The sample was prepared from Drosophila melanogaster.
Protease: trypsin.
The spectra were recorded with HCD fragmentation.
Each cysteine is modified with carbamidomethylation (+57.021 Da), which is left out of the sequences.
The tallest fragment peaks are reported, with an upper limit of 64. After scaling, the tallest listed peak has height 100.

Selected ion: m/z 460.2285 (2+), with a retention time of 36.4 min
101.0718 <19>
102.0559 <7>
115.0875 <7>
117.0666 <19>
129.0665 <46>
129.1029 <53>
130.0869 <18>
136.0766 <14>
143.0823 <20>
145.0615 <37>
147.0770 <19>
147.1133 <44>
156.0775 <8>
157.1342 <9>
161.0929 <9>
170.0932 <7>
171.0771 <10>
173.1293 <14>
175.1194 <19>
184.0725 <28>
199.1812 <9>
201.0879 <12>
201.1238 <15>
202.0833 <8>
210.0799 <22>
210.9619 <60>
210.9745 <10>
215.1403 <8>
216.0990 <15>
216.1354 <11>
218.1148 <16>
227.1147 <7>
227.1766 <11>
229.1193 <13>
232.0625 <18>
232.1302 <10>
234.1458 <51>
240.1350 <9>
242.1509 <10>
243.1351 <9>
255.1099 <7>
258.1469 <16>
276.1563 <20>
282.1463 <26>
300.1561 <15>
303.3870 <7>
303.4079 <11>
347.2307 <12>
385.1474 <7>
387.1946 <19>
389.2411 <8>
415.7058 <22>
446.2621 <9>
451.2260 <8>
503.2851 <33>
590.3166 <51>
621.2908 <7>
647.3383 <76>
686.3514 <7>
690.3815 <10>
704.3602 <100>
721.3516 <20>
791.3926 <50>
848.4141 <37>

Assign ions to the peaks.
a2 = 101.0718 | imm(E) = 102.0559 | int GS-28 = 117.0666 | b2 = 129.0665 | y1-18 = 129.1029 | y1-17 = 130.0869 | int GS = 145.0615 | y1 = 147.1133 | int GSG-18 = 184.0725 | int GSG = 202.0833 | int LE-28 = 215.1403 | b3 = 216.0990 | int LE = 243.1351 | b4-18 = 255.1099 | y2-18 = 258.1469 | y2 = 276.1563 | int GLE-18 = 282.1463 | int GLE = 300.1561 | y9-18(2+) = 387.1946 | y3 = 389.2411 | y10-18(2+) = 415.7058 | y4 = 446.2621 | parent-18(2+) = 451.2260 | y5 = 503.2851 | y6 = 590.3166 | y7 = 647.3383 | y8-18 = 686.3514 | y8 = 704.3602 | y9 = 791.3926 | y10 = 848.4141

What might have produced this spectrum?
AGSGGSGGLEK - 0.99

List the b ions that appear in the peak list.
b2 and b3.